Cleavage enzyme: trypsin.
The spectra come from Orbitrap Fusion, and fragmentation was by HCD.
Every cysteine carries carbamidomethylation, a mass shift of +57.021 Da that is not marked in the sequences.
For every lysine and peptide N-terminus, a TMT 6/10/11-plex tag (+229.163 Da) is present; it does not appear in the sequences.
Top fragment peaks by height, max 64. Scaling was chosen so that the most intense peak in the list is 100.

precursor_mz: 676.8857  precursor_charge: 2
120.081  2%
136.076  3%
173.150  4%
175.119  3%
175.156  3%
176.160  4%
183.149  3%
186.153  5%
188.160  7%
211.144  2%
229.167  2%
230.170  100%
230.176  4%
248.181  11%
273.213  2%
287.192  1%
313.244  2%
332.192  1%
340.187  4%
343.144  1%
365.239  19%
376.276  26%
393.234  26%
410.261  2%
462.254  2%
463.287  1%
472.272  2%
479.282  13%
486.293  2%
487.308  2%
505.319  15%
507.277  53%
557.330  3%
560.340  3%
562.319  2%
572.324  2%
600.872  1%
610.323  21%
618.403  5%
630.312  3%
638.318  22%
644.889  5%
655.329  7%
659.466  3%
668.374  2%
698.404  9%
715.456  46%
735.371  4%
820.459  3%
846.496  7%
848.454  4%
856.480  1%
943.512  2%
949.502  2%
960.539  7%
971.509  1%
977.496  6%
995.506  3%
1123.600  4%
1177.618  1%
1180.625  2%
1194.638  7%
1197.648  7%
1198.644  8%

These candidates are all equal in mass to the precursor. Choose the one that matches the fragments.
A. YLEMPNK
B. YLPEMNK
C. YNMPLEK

C fits best. Matches (b and y ions) = 4 for A, 4 for B and 12 for C.

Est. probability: 99%
Explained peaks:
376.28,y1
505.32,y2
618.40,y3
715.46,y4
846.50,y5
960.54,y6
393.23,b1
507.28,b2
638.32,b3
735.37,b4
848.45,b5
977.50,b6
487.31,y2-H2O
943.51,y6-NH3
365.24,a1
479.28,a2
610.32,a3
820.46,a5
949.50,a6
668.37,parent-NH3(2+)
183.15,PL-CO internal
211.14,PL internal
340.19,PLE internal
343.14,NMP internal
136.08,imm(Y)
230.17,tag ion